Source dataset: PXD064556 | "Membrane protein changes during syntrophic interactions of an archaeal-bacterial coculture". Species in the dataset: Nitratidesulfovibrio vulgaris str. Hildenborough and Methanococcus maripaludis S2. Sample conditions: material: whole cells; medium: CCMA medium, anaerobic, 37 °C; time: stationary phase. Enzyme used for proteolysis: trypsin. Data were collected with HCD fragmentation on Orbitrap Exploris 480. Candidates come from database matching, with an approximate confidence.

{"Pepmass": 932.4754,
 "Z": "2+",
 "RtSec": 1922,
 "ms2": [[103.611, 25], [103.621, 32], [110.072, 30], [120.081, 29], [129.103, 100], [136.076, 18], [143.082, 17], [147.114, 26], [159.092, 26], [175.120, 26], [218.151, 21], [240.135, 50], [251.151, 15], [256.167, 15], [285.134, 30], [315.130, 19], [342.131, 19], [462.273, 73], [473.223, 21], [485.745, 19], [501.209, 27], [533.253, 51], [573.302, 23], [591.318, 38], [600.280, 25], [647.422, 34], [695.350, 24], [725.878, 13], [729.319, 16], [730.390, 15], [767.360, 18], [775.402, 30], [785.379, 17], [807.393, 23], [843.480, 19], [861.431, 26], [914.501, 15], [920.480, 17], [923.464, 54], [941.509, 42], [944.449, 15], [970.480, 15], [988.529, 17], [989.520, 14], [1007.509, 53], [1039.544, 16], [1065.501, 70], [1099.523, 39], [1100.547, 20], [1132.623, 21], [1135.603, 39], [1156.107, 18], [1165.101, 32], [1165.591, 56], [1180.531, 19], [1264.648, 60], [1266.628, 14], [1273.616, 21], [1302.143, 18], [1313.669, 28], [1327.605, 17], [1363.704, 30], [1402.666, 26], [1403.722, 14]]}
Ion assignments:
m/z 147.114: y1 +K
m/z 218.151: y2 +A
m/z 462.273: y4 +PF
m/z 591.318: y5 +E
m/z 807.393: y7 +TD
m/z 920.480: y8 +L
m/z 1007.509: y9 +S
m/z 1135.603: y10 +K
m/z 1264.648: y11 +E
m/z 1363.704: y12 +V
m/z 775.402: y13²⁺ +W
m/z 861.431: y15²⁺ +GD
m/z 143.082: b2 +AA
m/z 315.130: b4 +GD
m/z 501.209: b5 +W
m/z 600.280: b6 +V
m/z 729.319: b7 +E
m/z 944.449: b9 +KS
m/z 1273.616: b12 +LTD
m/z 1402.666: b13 +E
m/z 129.103: y1-H2O
m/z 573.302: y5-H2O
m/z 923.464: parent-H2O²⁺
m/z 342.131: internal-DEP
m/z 120.081: imm(F)
m/z 159.092: imm(W)
Interpretation: AAGDWVEKSLTDEPFAK - high
Theoretical neutral mass: 1862.9050 Da
Error: +16.7 ppm
Backbone bonds with an ion: 12 of 16
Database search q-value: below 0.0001
Source protein: phosphoenolpyruvate--glycerone phosphotransferase (DVU_0979, Q72DF0)
Residues: 257-273
Species: Nitratidesulfovibrio vulgaris
Precursor neutral mass: 1862.936 Da
Residues whose order the peaks leave open: G3-D4, T11-D12, P14-F15